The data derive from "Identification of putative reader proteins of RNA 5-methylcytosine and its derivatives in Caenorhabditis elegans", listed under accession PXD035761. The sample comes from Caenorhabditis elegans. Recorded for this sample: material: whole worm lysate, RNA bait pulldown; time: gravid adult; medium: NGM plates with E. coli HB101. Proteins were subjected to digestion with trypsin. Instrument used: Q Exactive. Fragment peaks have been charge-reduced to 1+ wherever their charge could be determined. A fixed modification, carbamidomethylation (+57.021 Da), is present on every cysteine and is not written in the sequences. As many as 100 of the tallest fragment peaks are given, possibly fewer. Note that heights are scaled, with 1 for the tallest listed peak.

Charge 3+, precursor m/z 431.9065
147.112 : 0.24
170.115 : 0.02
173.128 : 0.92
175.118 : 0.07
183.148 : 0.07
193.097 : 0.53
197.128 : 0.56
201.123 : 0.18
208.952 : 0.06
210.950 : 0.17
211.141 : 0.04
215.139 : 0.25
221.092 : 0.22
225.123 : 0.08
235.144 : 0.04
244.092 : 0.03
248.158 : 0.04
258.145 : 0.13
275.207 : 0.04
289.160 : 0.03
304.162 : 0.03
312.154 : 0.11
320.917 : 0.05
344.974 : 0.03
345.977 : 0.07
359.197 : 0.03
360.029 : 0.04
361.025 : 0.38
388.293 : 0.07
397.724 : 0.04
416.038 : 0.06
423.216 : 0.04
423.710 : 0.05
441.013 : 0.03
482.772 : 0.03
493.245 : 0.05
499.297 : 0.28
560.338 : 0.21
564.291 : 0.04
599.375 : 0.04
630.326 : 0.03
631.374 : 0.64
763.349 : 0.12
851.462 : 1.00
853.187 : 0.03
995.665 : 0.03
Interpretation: ELSLGYAGDLKK (prob. 99%)
Modifications: none; Elemental formula: C58H96N14O19; Calculated monoisotopic mass: 1292.6976 Da; Share of listed intensity explained: 40%; Bond coverage: 8 of 11; Source protein: RRM domain-containing protein (rbmx-2, Q18318); Species: Caenorhabditis elegans; Neutral mass: 1292.698 Da
Explained peaks:
m/z 147.112: y(1)
m/z 215.139: a(2)
m/z 225.123: b(2)-H2O
m/z 244.092: internal AGD
m/z 258.145: internal SLG
m/z 275.207: y(2)
m/z 312.154: b(3)-H2O
m/z 388.293: y(3)
m/z 397.724: y(7) 2+
m/z 482.772: y(9) 2+
m/z 560.338: y(5)
m/z 631.374: y(6)
m/z 851.462: y(8)